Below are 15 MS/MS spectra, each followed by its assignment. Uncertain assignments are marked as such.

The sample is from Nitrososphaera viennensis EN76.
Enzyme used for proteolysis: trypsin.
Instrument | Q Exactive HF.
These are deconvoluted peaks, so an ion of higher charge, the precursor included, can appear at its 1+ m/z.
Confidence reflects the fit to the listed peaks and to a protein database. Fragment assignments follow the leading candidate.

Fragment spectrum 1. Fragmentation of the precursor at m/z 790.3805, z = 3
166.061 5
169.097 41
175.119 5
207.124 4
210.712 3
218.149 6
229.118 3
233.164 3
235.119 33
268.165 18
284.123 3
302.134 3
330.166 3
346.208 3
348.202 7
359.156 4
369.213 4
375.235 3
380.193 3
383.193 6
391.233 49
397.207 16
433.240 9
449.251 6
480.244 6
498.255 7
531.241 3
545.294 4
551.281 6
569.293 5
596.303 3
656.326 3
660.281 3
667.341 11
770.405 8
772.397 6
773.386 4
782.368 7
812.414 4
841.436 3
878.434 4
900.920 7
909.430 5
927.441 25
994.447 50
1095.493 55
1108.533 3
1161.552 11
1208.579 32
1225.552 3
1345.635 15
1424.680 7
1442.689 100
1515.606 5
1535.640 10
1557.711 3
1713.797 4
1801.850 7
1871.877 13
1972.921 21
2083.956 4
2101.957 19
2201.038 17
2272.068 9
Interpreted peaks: 1442.689 = y13, 1095.493 = y10, 994.447 = y9, 169.097 = b2, 235.119 = int PH, 1208.579 = y11, 927.441 = b10, 1972.921 = y19, 2101.957 = y20, 268.165 = b3, 2201.038 = y21, 397.207 = b4, 1345.635 = y12, 1871.877 = y18, 1161.552 = b12, 667.341 = y6, 433.240 = y4, 2272.068 = y22, 900.920 = y17(2+), 782.368 = y7, 1424.680 = y13-H2O, 348.202 = int PHI, 498.255 = b5, 218.149 = y2, 449.251 = int PHIT, 551.281 = b6-H2O, 480.244 = b5-H2O, 569.293 = b6, 909.430 = b10-H2O, 2083.956 = y20-H2O, 812.414 = b9, 1713.797 = y16, 359.156 = int SGVD, 207.124 = int PH-CO, 369.213 = a4, 284.123 = int ETA-H2O, 330.166 = int VET, 1557.711 = y14, 229.118 = int VE, 302.134 = int ETA, 346.208 = y3, 656.326 = b7, 596.303 = y5
Sequence: PAVETASGVDPHITPDDAYSQAK, probability 90%

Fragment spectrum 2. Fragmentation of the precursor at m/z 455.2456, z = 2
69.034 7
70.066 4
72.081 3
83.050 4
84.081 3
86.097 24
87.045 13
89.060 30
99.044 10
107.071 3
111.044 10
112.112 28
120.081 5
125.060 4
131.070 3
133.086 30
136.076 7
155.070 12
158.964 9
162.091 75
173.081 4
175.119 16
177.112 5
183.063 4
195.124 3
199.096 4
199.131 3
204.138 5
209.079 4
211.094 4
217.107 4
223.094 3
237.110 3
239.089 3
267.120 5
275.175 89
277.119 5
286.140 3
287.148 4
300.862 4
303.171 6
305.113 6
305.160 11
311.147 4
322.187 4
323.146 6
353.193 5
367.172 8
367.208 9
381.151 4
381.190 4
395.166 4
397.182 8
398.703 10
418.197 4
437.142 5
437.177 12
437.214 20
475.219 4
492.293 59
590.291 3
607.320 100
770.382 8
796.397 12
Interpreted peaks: 607.320 = y5, 275.175 = a2, 492.293 = y4, 112.112 = a1, 86.097 = imm. L/I, 175.119 = y1, 305.160 = y2-NH3, 770.382 = y6, 136.076 = imm. Y, 303.171 = b2, 120.081 = imm. F, 418.197 = b3, 322.187 = y2, 475.219 = b4, 286.140 = int DGL, 590.291 = y5-NH3
Sequence: (+26)-IYDGLFR, probability 85%

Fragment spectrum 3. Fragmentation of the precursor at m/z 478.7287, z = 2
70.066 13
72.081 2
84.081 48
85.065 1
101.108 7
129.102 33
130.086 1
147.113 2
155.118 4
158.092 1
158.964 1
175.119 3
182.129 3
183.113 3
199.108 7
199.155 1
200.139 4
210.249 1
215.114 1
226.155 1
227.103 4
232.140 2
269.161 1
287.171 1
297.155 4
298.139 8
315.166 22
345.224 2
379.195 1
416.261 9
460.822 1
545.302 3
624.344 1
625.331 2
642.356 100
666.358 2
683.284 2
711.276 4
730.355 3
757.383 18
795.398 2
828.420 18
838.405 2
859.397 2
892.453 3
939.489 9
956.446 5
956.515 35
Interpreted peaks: 84.081 = imm. K-NH3, 129.102 = y1-H2O, 70.066 = imm. P, 101.108 = imm. K, 199.108 = a2, 956.446 = prec, 711.276 = b6, 227.103 = b2, 730.355 = y6, 683.284 = a6, 147.113 = y1, 859.397 = y7, 666.358 = y6-CH4SO, 795.398 = y7-CH4SO, 72.081 = imm. V, 130.086 = y1-NH3
Sequence: PEEM(ox)AHVK, probability 70%

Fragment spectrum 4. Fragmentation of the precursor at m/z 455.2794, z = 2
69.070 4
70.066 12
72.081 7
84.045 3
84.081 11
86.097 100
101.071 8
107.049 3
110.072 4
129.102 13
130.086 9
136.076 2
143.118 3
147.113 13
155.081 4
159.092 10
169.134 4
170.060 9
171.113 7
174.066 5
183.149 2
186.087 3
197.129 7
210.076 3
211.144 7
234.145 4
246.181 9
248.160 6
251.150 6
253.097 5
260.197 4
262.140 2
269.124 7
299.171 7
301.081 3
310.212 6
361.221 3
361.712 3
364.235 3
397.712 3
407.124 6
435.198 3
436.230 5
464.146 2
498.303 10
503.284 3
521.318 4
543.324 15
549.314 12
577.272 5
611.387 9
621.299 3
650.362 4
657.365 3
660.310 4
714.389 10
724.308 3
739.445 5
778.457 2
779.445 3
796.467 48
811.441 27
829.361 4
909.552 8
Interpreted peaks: 86.097 = imm. L/I, 796.467 = y7, 147.113 = y1, 129.102 = y1-H2O, 549.314 = b5, 84.081 = imm. K-NH3, 498.303 = y4, 611.387 = y5, 130.086 = y1-NH3, 909.552 = prec, 101.071 = imm. Q, 171.113 = b2, 299.171 = b3, 248.160 = y2, 251.150 = int LH, 436.230 = int GQLH, 739.445 = y6, 521.318 = a5, 110.072 = imm. H, 779.445 = y7-NH3, 361.712 = y6-NH3(2+), 143.118 = a2, 364.235 = int LHL, 84.045 = imm. Q-NH3, 361.221 = y6-H2O(2+), 186.087 = int GQ, 778.457 = y7-H2O
Sequence: IGQLHLTK, probability 99%

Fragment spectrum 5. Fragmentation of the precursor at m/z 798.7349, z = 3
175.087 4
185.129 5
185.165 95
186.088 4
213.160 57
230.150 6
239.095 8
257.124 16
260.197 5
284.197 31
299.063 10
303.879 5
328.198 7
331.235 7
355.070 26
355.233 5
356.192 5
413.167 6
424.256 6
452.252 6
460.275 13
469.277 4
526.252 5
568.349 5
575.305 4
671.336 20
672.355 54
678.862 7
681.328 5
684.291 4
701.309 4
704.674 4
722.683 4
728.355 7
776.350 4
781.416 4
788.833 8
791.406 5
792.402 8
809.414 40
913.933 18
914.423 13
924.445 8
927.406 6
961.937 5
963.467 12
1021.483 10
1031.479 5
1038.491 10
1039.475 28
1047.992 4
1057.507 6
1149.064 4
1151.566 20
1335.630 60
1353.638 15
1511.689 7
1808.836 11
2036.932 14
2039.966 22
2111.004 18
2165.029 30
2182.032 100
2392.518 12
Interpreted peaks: 2182.032 = y19, 185.165 = a2, 1335.630 = y11-H2O, 213.160 = b2, 672.355 = y6, 809.414 = y7, 284.197 = b3, 2165.029 = y19-NH3, 2039.966 = y17, 1151.566 = y10, 913.933 = y15(2+), 2111.004 = y18, 257.124 = int AAN, 1353.638 = y11, 460.275 = y4, 963.467 = y16(2+), 1808.836 = y15-H2O, 1038.491 = y9, 924.445 = y8, 678.862 = b12(2+), 331.235 = y3, 230.150 = int TK, 452.252 = b5-NH3, 413.167 = int PDEA, 791.406 = y7-H2O, 185.129 = int IA, 355.233 = b4, 356.192 = int AANV, 526.252 = int PDEAL, 260.197 = y2, 568.349 = b6, 186.088 = int AN, 575.305 = y5, 469.277 = b5
Sequence: VIAANVDETKW(ox)INDHPDEALK, probability 90%

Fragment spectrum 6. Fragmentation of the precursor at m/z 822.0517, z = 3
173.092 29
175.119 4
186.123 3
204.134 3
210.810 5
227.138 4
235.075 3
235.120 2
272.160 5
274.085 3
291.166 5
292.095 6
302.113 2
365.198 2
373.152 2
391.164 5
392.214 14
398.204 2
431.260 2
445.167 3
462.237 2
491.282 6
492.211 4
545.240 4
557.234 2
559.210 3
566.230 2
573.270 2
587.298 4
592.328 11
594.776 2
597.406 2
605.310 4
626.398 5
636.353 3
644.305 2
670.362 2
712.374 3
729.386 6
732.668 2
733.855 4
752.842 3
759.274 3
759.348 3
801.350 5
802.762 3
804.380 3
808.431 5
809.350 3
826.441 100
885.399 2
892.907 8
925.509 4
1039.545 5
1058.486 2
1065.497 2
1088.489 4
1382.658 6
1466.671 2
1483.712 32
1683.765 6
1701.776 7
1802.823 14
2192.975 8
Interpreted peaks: 826.441 = y8, 1483.712 = y14, 173.092 = b2, 1802.823 = y16, 392.214 = y4, 592.328 = y6, 2192.975 = y20, 892.907 = y16-H2O(2+), 1701.776 = y15, 1382.658 = y13, 491.282 = y5, 292.095 = int GSM(ox), 729.386 = y7, 1683.765 = y15-H2O, 808.431 = y8-H2O, 1039.545 = y10, 391.164 = int VGSM(ox), 291.166 = y3, 272.160 = b3, 925.509 = y9, 1088.489 = y20-NH3(2+), 545.240 = b6-H2O, 186.123 = y2-H2O, 235.075 = int SM(ox), 204.134 = y2, 274.085 = int GSM(ox)-H2O, 445.167 = int TNND, 398.204 = b5-H2O, 1466.671 = y14-NH3, 365.198 = y7(2+), 644.305 = b7-H2O, 566.230 = int M(ox)VTW(diox), 235.120 = int PH
Sequence: TAVGSM(ox)VTW(diox)TNNDNVPHTVTSGK, probability 90%

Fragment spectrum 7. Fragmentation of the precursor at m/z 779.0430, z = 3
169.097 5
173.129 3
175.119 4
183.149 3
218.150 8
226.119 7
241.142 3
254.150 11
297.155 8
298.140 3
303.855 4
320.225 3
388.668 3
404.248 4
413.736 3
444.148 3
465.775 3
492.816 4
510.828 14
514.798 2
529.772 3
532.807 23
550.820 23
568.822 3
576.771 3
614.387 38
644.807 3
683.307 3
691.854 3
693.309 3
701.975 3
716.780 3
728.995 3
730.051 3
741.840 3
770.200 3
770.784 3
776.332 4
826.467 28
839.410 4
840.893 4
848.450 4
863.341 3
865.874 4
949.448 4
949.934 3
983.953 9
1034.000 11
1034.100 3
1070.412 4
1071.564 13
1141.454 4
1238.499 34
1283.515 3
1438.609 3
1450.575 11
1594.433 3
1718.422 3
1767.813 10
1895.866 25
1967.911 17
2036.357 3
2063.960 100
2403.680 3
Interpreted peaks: 2063.960 = y21, 614.387 = y6, 826.467 = y8, 1895.866 = y19, 254.150 = b3-H2O, 1767.813 = y17, 983.953 = y20(2+), 218.150 = y2, 297.155 = int PAGA, 226.119 = int PAG, 169.097 = int PA, 840.893 = y16(2+), 404.248 = y4, 413.736 = y8(2+)
Sequence: ASIPAGASAQGNPSYDPDPLSVAK with a sodium ion in place of a proton (+21.982 Da) (unlocalised), probability 40%

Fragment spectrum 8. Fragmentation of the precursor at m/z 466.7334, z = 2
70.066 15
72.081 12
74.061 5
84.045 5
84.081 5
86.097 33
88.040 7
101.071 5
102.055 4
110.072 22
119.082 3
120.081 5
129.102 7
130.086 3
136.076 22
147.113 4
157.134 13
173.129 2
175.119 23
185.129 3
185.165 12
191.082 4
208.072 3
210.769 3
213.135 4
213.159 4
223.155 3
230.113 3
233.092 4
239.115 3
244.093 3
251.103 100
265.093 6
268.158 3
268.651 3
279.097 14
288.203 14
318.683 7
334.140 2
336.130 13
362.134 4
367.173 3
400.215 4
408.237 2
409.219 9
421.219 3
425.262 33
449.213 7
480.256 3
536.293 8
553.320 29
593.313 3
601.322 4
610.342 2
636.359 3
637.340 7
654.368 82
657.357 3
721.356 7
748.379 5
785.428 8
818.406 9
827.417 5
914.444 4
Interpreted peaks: 251.103 = a2, 654.368 = y5, 86.097 = imm. L/I, 425.262 = y3, 553.320 = y4, 175.119 = y1, 110.072 = imm. H, 136.076 = imm. Y, 279.097 = b2, 288.203 = y2, 409.219 = y6(2+), 536.293 = y4-NH3, 88.040 = a1, 637.340 = y5-NH3, 318.683 = y5-H2O(2+), 101.071 = imm. Q, 74.061 = imm. T, 84.045 = imm. Q-NH3, 362.134 = b3-H2O, 400.215 = y6-H2O(2+), 230.113 = int TQ, 268.651 = y4-NH3(2+), 636.359 = y5-H2O, 367.173 = int TQH, 480.256 = int TQHL, 408.237 = y3-NH3
Sequence: DYTQHLR, probability 99%

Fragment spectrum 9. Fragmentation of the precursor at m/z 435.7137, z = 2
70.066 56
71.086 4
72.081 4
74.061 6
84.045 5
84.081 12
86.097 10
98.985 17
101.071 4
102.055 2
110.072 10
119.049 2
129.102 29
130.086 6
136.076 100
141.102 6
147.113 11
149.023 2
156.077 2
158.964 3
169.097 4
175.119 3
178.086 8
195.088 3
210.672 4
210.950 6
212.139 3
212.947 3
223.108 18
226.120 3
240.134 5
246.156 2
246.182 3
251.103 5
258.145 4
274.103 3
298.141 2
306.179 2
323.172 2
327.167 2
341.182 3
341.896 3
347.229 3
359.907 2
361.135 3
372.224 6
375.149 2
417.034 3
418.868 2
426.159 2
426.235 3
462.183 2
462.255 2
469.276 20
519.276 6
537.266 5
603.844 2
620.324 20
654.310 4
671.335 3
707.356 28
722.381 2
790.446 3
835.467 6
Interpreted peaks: 136.076 = imm. Y, 129.102 = y1-H2O, 707.356 = y7, 620.324 = y6, 223.108 = a2, 84.081 = imm. K-NH3, 147.113 = y1, 519.276 = y5, 130.086 = y1-NH3, 74.061 = imm. T, 251.103 = b2, 72.081 = imm. V, 347.229 = y3, 246.182 = y2, 361.135 = int STGD, 274.103 = int TGD, 462.255 = y4, 375.149 = int TGDT
Sequence: YSTGDTVK, probability 99%

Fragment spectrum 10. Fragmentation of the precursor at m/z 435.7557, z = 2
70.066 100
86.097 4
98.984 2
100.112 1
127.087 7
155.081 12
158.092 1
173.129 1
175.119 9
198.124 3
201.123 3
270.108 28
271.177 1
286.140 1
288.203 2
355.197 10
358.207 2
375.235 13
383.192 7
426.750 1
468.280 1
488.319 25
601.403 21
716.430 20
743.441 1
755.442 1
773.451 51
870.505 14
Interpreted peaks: 70.066 = imm. P, 773.451 = y7, 270.108 = b3, 488.319 = y4, 601.403 = y5, 716.430 = y6, 870.505 = prec, 375.235 = y3, 155.081 = b2, 355.197 = a4, 175.119 = y1, 127.087 = a2, 383.192 = b4, 86.097 = imm. L/I, 201.123 = int IS, 358.207 = y3-NH3, 288.203 = y2, 286.140 = int GDI, 158.092 = y1-NH3, 271.177 = y2-NH3, 426.750 = prec-H2O(2+), 755.442 = y7-H2O, 173.129 = int IS-CO
Sequence: PGDIISIR, probability 99%

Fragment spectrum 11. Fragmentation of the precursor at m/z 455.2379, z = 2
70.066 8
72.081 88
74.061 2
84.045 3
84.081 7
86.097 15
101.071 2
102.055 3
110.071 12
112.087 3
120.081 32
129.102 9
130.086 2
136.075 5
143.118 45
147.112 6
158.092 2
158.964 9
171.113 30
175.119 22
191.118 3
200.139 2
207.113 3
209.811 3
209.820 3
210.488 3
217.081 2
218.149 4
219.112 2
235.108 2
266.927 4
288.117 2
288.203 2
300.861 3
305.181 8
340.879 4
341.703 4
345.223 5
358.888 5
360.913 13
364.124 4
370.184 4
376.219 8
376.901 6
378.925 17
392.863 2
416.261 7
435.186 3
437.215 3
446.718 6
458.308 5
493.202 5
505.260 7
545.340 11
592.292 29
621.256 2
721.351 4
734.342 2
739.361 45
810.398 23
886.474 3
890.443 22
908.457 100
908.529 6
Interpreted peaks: 72.081 = imm. V, 739.361 = y7, 143.118 = a2, 120.081 = imm. F, 171.113 = b2, 592.292 = y6, 810.398 = y8, 129.102 = y1-H2O, 305.181 = y3, 376.219 = y4, 505.260 = y5, 84.081 = imm. K-NH3, 446.718 = prec-NH3(2+), 147.112 = y1, 370.184 = y7(2+), 721.351 = y7-H2O, 218.149 = y2, 191.118 = int AF-CO, 435.186 = int AFSE, 207.113 = int FS-CO, 84.045 = imm. E-H2O, 102.055 = imm. E, 235.108 = int FS, 288.117 = int SEA, 200.139 = y2-H2O, 130.086 = y1-NH3, 217.081 = int SE, 219.112 = int AF
Sequence: VAFSEASAK, probability 99%

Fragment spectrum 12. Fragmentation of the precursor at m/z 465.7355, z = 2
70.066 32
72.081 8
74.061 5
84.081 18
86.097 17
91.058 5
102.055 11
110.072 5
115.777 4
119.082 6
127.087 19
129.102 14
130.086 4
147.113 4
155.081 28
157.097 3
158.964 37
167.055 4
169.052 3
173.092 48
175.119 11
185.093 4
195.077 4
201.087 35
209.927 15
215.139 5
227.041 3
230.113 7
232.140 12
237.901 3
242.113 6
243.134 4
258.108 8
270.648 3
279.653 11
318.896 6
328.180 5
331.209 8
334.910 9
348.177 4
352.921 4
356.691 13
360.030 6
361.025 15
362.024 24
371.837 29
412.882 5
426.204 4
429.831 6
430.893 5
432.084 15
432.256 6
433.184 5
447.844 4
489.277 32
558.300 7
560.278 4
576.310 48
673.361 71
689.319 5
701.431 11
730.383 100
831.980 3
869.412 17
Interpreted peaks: 730.383 = y8, 673.361 = y7, 576.310 = y6, 173.092 = a2, 201.087 = b2, 489.277 = y5, 70.066 = imm. P, 155.081 = int GP, 127.087 = int GP-CO, 129.102 = int VG-CO, 356.691 = y8-H2O(2+), 232.140 = y2, 175.119 = y1, 279.653 = y6-H2O(2+), 102.055 = imm. E, 258.108 = b3, 72.081 = imm. V, 331.209 = y3, 558.300 = y6-H2O, 230.113 = a3, 432.256 = y4, 242.113 = int GPS, 328.180 = y7-H2O(2+), 74.061 = imm. T, 185.093 = int PS, 157.097 = int VG
Sequence: AEGPSGTVGR, probability 99%

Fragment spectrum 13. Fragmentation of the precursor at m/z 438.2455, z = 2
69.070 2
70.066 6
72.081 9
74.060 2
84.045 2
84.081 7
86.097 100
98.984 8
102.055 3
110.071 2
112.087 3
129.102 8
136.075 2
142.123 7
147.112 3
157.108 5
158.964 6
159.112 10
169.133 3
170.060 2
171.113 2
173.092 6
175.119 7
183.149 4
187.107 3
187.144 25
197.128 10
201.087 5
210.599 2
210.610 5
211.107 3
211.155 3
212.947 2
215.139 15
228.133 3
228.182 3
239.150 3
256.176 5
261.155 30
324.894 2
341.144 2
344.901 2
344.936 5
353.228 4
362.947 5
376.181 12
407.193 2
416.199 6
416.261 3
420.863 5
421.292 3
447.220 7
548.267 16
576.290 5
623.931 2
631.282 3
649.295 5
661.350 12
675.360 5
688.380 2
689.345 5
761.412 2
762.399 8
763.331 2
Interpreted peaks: 86.097 = imm. L/I, 261.155 = y2, 187.144 = a2, 548.267 = y5, 215.139 = b2, 661.350 = y6, 376.181 = y3, 197.128 = b2-H2O, 762.399 = y7, 129.102 = y1-H2O, 447.220 = y4, 84.081 = imm. K-NH3, 173.092 = int TA, 147.112 = y1, 74.060 = imm. T
Sequence: ITITAN(deam)NK, probability 98%

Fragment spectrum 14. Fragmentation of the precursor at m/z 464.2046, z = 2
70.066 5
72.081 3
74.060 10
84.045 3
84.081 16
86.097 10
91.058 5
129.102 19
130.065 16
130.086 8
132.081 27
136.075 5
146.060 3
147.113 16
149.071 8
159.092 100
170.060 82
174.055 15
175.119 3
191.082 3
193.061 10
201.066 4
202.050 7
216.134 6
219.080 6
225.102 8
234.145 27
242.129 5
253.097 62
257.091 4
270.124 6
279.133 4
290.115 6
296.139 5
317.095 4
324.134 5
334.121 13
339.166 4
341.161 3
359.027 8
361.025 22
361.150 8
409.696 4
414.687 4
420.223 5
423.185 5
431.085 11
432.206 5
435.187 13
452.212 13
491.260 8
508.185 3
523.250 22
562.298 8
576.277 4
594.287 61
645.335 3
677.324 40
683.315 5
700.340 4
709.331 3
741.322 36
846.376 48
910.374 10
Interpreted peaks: 159.092 = imm. W, 594.287 = y5, 677.324 = y6-CH4SO, 741.322 = y6, 234.145 = y2, 523.250 = y4, 129.102 = y1-H2O, 84.081 = imm. K-NH3, 147.113 = y1, 435.187 = y3-NH3, 334.121 = b2, 452.212 = y3, 361.150 = int AAW(diox), 130.086 = y1-NH3, 290.115 = int M(ox)AA, 216.134 = y2-H2O, 270.124 = b2-CH4SO, 432.206 = prec-CH4SO(2+), 576.277 = y5-H2O, 508.185 = int M(ox)AAW(diox), 341.161 = b3-CH4SO
Sequence: WM(ox)AAW(diox)SK, probability 90%

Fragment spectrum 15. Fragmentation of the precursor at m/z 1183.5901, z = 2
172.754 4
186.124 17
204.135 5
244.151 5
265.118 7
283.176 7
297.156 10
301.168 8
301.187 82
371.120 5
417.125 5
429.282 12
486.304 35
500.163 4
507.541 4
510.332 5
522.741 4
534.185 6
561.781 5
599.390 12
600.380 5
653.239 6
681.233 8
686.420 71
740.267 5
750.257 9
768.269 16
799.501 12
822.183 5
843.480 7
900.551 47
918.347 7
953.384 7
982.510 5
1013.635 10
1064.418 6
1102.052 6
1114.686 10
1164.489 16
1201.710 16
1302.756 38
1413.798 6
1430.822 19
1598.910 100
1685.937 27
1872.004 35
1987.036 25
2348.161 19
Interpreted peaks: 1598.910 = y16, 301.187 = y3, 686.420 = y7, 900.551 = y9, 1302.756 = y13, 486.304 = y5, 1872.004 = y19, 1685.937 = y17, 1987.036 = y20, 1430.822 = y14, 186.124 = y2-H2O, 1201.710 = y12, 768.269 = b7, 429.282 = y4, 599.390 = y6, 799.501 = y8, 297.156 = int PAQ, 1013.635 = y10, 1114.686 = y11, 750.257 = b7-H2O, 681.233 = b6, 843.480 = y17(2+), 265.118 = b2, 283.176 = y3-H2O, 918.347 = b9-H2O, 653.239 = a6, 1064.418 = b10, 1413.798 = y14-NH3, 1102.052 = y22(2+), 534.185 = b5-H2O, 417.125 = int DN(deam)GE, 204.135 = y2
Sequence: YTDN(deam)GESPAQTSTITISIGKPGK, probability 98%